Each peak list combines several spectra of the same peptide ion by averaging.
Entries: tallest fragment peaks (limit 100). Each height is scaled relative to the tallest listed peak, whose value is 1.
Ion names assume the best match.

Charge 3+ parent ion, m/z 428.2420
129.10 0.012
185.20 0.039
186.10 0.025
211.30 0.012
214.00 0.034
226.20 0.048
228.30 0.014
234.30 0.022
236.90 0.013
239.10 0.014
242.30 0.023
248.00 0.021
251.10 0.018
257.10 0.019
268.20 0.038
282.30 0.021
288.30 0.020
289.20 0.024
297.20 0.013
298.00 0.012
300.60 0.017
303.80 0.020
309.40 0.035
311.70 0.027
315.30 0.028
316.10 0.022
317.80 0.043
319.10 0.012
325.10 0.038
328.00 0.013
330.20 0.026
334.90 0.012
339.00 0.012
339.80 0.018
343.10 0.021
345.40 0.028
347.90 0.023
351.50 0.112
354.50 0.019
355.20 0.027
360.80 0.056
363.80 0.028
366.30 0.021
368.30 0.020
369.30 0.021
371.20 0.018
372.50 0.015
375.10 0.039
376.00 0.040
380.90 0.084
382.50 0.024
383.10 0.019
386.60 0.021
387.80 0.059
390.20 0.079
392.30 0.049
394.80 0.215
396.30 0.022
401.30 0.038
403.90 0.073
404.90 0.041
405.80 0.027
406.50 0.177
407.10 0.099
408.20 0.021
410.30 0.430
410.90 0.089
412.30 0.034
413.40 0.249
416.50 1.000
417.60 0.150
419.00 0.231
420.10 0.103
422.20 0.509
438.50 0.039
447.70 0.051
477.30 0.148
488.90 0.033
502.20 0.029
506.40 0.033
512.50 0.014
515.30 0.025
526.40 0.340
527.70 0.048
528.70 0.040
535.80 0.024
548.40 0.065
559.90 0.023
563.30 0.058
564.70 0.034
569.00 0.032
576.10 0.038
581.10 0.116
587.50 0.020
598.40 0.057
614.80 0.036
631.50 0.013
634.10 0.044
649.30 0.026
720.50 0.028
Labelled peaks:
289.20 y(3)
390.20 y(4)
394.80 b(8)-H2O++
477.30 y(5)
526.40 y(11)-H2O++
548.40 y(6)
563.30 b(5)
649.30 y(7)
720.50 y(8)
Ranked matches:
1) NVHVIATASTAAK (prob. 99%)
Elemental formula: C55H95N17O18
Calculated mass: 1281.7041 Da
Matched intensity: 15%
Bonds covered: 6 of 12
Species: Schizosaccharomyces pombe
Order not shown by the fragments: N1-I5, A11-K13

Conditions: Organism(s): Schizosaccharomyces pombe. Precursors were fragmented using CID. Fragments were measured at unit resolution, so match them within 0.5 m/z.